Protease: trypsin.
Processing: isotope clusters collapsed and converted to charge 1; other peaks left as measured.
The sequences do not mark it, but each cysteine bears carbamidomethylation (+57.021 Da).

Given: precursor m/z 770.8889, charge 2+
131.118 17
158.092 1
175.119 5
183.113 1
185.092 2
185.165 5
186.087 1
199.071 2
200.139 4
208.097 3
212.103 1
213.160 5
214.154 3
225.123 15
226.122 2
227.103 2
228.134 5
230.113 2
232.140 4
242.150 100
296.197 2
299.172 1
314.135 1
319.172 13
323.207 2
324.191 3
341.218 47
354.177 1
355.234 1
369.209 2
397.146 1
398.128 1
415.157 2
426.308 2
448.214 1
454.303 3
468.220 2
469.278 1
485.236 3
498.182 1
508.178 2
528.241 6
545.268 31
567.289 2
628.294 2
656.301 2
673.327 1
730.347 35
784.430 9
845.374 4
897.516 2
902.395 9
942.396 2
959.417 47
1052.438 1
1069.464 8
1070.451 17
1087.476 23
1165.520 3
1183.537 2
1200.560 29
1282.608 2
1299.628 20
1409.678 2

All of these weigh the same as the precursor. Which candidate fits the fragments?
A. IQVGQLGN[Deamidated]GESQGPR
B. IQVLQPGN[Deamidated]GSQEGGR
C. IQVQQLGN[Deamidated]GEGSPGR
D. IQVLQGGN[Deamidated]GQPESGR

Option D, IQVLQGGN[Deamidated]GQPESGR. Ion types: b and y; matched: 9 for A, 9 for B, 7 for C and 16 for D.

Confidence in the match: secure
Peak labels: 175.119 [y1+], 232.140 [y2+], 319.172 [y3+], 448.214 [y4+], 545.268 [y5+], 673.327 [y6+], 730.347 [y7+], 845.374 [y8+], 902.395 [y9+], 959.417 [y10+], 1087.476 [y11+], 1200.560 [y12+], 1299.628 [y13+], 242.150 [b2+], 341.218 [b3+], 454.303 [b4+], 158.092 [y1-NH3+], 528.241 [y5-NH3+], 656.301 [y6-NH3+], 942.396 [y10-NH3+], 1069.464 [y11-H2O+], 1070.451 [y11-NH3+], 1183.537 [y12-NH3+], 1282.608 [y13-NH3+], 1409.678 [y14-H2O+], 225.123 [b2-NH3+], 323.207 [b3-H2O+], 324.191 [b3-NH3+], 214.154 [a2+], 426.308 [a4+], 185.165 [internal VL-CO], 186.087 [internal QG], 200.139 [internal QV-CO], 213.160 [internal VL], 227.103 [internal PE], 228.134 [internal QV], 299.172 [internal LQG], 314.135 [internal PES], 469.278 [internal QVLQ]